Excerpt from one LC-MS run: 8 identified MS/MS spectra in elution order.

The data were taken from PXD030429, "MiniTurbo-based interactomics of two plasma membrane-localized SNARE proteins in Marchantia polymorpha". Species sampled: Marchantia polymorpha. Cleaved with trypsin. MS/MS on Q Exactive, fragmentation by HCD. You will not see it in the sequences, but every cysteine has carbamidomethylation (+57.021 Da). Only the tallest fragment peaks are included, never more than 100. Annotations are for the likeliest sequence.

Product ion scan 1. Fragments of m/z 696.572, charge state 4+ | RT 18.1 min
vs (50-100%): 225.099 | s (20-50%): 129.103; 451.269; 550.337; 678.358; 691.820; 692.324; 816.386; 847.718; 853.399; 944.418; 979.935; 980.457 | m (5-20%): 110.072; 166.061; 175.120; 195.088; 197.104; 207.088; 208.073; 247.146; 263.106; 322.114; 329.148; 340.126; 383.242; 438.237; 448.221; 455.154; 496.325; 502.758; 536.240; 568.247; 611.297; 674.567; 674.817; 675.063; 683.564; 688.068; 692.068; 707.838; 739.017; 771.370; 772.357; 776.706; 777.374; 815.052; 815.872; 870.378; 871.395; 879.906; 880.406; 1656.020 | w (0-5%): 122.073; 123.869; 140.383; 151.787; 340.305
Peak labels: y1 (175.120); y7²⁺ (438.237); y8²⁺ (502.758); y12²⁺ (707.838); y13²⁺ (772.357); y14²⁺ (815.872); y15²⁺ (879.906); y16²⁺ (944.418); y17²⁺ (979.935); y20³⁺ (739.017); y21³⁺ (776.706); y22³⁺ (815.052); y23³⁺ (853.399); y24⁴⁺ (674.567); b2 (225.099); b3 (340.126); b4 (455.154); b5 (568.247); b9²⁺ (448.221); y15-NH3²⁺ (871.395); b2-H2O (207.088); b3-H2O (322.114); a2 (197.104); prec-H2O⁴⁺ (691.820); prec-NH3⁴⁺ (692.068); int GH (195.088); int AEQ (329.148); imm. H (110.072); y24⁴⁺ 13C (674.817); y24⁴⁺ 13C2 (675.063); prec-NH3⁴⁺ 13C (692.324); y15²⁺ 13C (880.406)
Putative peptide: SHDDLGAKAEQSEGHTDENGVHHRR selected as M+1
Confidence: almost certain
Bond coverage: 14 of 24

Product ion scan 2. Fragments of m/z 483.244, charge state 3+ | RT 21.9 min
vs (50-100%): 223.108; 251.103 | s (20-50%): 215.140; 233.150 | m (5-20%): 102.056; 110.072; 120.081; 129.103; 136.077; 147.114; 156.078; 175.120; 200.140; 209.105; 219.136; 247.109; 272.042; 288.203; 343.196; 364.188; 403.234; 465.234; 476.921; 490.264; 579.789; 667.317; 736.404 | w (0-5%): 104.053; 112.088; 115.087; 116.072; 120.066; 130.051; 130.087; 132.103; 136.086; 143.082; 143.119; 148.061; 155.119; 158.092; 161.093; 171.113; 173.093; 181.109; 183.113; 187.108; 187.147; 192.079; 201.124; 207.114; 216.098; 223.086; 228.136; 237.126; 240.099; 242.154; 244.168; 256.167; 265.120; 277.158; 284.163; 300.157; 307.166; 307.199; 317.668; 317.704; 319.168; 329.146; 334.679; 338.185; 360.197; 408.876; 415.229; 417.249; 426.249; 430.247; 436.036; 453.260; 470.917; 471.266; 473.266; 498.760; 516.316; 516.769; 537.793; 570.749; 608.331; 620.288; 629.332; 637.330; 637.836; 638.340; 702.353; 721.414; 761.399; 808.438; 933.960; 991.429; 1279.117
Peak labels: y1 (175.120); y4 (471.266); y5 (608.331); y6 (721.414); y7 (808.438); y9²⁺ (516.769); y12²⁺ (667.317); b2 (171.113); b3 (300.157); y1-NH3 (158.092); y4-H2O (453.260); a2 (143.119); imm. E (102.056); imm. H (110.072); imm. R-NH3 (112.088)
Putative peptide: LGEDSHSLHQPAR selected as M+1
Confidence: highly likely
Bond coverage: 9 of 12; Organism: Marchantia polymorpha

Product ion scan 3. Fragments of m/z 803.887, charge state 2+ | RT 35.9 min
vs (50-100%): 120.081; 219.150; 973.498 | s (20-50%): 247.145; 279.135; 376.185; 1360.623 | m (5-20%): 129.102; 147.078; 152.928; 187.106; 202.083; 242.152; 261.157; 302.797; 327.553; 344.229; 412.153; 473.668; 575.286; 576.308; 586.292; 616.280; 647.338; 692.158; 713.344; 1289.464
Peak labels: y2 (261.157); y3 (376.185); y5 (576.308); y6 (647.338); y10 (973.498); y14 (1360.623); b2 (247.145); b6-H2O (616.280); a2 (219.150); int SN (202.083); imm. F (120.081)
Putative peptide: FVSNGEPGTAATVDKN
Confidence: highly likely
Bond coverage: 6 of 15; Organism: Marchantia polymorpha

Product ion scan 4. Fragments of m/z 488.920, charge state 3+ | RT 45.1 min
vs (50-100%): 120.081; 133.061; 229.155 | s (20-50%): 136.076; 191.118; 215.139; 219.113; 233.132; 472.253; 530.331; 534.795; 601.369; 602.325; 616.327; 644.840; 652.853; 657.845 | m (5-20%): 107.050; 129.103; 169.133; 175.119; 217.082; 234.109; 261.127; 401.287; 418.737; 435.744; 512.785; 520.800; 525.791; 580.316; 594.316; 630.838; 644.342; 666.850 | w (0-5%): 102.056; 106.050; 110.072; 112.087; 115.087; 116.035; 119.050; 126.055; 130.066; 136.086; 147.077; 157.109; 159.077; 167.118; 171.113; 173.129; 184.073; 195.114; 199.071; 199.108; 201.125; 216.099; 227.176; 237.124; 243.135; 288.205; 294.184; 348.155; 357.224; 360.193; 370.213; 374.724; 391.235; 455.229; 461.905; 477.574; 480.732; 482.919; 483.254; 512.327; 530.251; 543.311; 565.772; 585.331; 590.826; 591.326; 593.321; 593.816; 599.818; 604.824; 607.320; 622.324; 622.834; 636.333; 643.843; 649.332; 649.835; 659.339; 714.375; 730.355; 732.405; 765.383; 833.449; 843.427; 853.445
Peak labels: y1 (133.061); y2 (234.109); b3 (357.224); b4 (472.253); b5 (585.331); b6 (714.375); b7²⁺ (435.744); b9²⁺ (534.795); b10²⁺ (616.327); b11²⁺ (666.850); y1-NH3 (116.035); y2-H2O (216.099); y2-NH3 (217.082); b4-NH3 (455.229); b7-NH3 (853.445); b9-H2O²⁺ (525.791); b10-H2O²⁺ (607.320); b11-H2O²⁺ (657.845); prec-H2O³⁺ (482.919); imm. E (102.056); imm. R-NH3 (112.087); imm. Y (136.076); prec-H2O³⁺ 13C (483.254)
Putative peptide: RSLDIERPTYTN
Confidence: almost certain
Bond coverage: 8 of 11

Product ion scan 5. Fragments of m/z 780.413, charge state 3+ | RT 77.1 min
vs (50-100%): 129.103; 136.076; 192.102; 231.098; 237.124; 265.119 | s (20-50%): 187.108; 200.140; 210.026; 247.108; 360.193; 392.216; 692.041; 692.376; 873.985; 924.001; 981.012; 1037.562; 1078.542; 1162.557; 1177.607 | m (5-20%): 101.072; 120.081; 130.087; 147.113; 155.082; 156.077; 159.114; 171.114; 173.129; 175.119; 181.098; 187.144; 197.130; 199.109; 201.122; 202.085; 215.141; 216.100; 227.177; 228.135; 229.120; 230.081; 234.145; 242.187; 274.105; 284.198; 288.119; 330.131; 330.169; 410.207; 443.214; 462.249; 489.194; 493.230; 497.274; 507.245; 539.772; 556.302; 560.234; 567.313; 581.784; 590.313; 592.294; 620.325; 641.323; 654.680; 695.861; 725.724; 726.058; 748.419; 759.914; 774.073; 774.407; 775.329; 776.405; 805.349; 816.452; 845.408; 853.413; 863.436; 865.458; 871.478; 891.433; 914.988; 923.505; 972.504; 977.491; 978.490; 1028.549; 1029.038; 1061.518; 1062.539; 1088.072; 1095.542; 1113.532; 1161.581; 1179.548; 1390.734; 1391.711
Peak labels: y1 (147.113); y2 (234.145); y4 (392.216); y5 (507.245); y6 (620.325); y7 (748.419); y8 (863.436); y9 (977.491); y10 (1078.542); y10²⁺ (539.772); y11 (1177.607); y13 (1390.734); y13²⁺ (695.861); y14²⁺ (759.914); y15²⁺ (816.452); y17²⁺ (923.505); y18²⁺ (981.012); y19²⁺ (1037.562); y19³⁺ (692.041); y20²⁺ (1088.072); y20³⁺ (725.724); b2 (265.119); b4 (493.230); b5 (592.294); b9 (1062.539); y1-H2O (129.103); y1-NH3 (130.087); y10-NH3 (1061.518); y16-NH3²⁺ (865.458); y17-NH3²⁺ (914.988); y18-NH3²⁺ (972.504); y19-H2O²⁺ (1028.549); y19-NH3²⁺ (1029.038); b2-H2O (247.108); b3-H2O (360.193); a2 (237.124); prec-H2O³⁺ (774.073); prec-NH3³⁺ (774.407); int VT-CO (173.129); int TL-CO (187.144); int TL-H2O (197.130); int VT (201.122); int TL (215.141); int TN (216.100); int LD (229.120); int LK (242.187); int DGT (274.105); int DVD (330.131); int TLD (330.169); int LDVD (443.214); imm. Y (136.076); y19³⁺ 13C (692.376); y20³⁺ 13C (726.058); y17²⁺ 13C (924.001); y9 13C (978.490)
Putative peptide: YTLDVDLKNVVTNDKLDGTSK selected as M+1
Confidence: almost certain
Bond coverage: 19 of 20; Organism: Marchantia polymorpha

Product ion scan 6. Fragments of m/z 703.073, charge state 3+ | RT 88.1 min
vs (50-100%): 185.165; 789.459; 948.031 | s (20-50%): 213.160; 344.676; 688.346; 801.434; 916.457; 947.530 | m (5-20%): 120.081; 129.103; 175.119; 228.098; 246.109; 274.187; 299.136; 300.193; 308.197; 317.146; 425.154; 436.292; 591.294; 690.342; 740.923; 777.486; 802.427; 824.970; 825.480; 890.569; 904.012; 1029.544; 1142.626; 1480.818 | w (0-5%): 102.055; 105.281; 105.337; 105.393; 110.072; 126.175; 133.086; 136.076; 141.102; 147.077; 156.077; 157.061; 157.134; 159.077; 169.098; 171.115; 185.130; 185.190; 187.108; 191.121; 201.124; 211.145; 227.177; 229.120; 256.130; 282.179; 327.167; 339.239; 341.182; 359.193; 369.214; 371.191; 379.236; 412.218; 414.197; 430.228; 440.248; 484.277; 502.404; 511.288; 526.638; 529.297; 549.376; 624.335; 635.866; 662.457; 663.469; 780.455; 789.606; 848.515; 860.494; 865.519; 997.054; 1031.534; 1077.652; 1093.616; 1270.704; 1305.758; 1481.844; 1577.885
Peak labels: y1 (175.119); y2 (274.187); y5 (591.294); y6 (688.346); y6²⁺ (344.676); y7 (801.434); y8 (916.457); y9 (1029.544); y10 (1142.626); y11 (1270.704); y11²⁺ (635.866); y13²⁺ (740.923); y14²⁺ (789.459); y15²⁺ (824.970); y16²⁺ (860.494); y17²⁺ (904.012); y18²⁺ (947.530); y19²⁺ (997.054); b2 (213.160); b3 (300.193); b6 (529.297); b11 (1077.652); y14-H2O²⁺ (780.455); b3-H2O (282.179); b4-H2O (369.214); b5-H2O (440.248); b6-H2O (511.288); a2 (185.165); int AP-CO (141.102); int SA (159.077); int AP (169.098); int VS (187.108); int ID-CO (201.124); int PL (211.145); int LI (227.177); int SSA-H2O (228.098); int ID (229.120); int SSA (246.109); int PPL (308.197); int SSAA (317.146); int SAAP (327.167); int PLK (339.239); int APPL (379.236); int PPLK (436.292); int PPLKL (549.376); int PPLKLI (662.457); imm. E (102.055); y18²⁺ 13C (948.031)
Putative peptide: LVSSAAPPLKLIDLPGMEVR selected as M+1
Confidence: almost certain
Bond coverage: 16 of 19; Organism: Marchantia polymorpha

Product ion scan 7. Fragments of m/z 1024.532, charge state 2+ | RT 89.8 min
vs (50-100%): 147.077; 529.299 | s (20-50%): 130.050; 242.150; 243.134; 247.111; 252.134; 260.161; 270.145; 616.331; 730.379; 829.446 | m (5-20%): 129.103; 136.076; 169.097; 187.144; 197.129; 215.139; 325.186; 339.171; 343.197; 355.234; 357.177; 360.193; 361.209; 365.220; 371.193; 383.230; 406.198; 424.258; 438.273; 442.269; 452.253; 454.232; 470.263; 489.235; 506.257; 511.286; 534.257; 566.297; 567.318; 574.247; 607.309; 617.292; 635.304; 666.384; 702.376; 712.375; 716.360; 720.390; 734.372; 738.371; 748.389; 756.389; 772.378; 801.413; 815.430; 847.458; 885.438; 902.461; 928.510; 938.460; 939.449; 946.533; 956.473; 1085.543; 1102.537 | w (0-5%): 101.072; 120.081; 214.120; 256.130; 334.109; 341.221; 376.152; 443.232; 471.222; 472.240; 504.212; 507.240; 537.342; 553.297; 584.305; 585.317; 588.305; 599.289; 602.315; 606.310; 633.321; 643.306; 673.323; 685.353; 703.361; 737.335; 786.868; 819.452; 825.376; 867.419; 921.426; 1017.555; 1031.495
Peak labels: y1 (147.077); y2 (260.161); y3 (361.209); y5 (529.299); y6 (616.331); y7 (730.379); y8 (801.413); y9 (902.461); y10 (1031.495); y11 (1102.537); b3 (242.150); b4 (371.193); b5 (534.257); b6 (635.304); b7 (748.389); b8 (847.458); b9 (946.533); b10 (1017.555); y1-NH3 (130.050); y2-NH3 (243.134); y3-H2O (343.197); y5-H2O (511.286); y9-NH3 (885.438); b6-H2O (617.292); b8-H2O (829.446); b9-H2O (928.510); a2 (101.072); a6 (607.309); a7 (720.390); int PA (169.097); int TI-CO (187.144); int TI-H2O (197.129); int TI (215.139); int PAT-H2O (252.134); int SPA (256.130); int PAT (270.145); int SPAT (357.177); int PATL (383.230); int LEY (406.198); imm. Y (136.076)
Putative peptide: GALEYTIVVAETANSPATLQ
Confidence: almost certain
Bond coverage: 16 of 19

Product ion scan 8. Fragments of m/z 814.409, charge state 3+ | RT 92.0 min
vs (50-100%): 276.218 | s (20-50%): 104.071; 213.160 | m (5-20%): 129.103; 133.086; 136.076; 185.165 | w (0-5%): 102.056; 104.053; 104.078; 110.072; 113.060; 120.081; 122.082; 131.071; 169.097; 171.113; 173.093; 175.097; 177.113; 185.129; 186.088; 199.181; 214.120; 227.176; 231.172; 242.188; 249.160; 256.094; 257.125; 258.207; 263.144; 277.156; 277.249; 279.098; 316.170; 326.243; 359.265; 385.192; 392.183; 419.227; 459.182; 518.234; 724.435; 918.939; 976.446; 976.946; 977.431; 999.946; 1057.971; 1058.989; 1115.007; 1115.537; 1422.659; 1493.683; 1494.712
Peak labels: y2 (231.172); y3 (359.265); y6 (724.435); y17²⁺ (918.939); y18²⁺ (976.446); y19²⁺ (1057.971); b2 (213.160); b3 (326.243); b14 (1422.659); a2 (185.165); int ANA (257.125); int LYD (392.183); imm. H (110.072); imm. F (120.081); imm. Y (136.076); y18²⁺ 13C (976.946)
Putative peptide: VLLYDSANAASSDDFFHDLKIV selected as M+1
Confidence: highly likely
Bond coverage: 8 of 21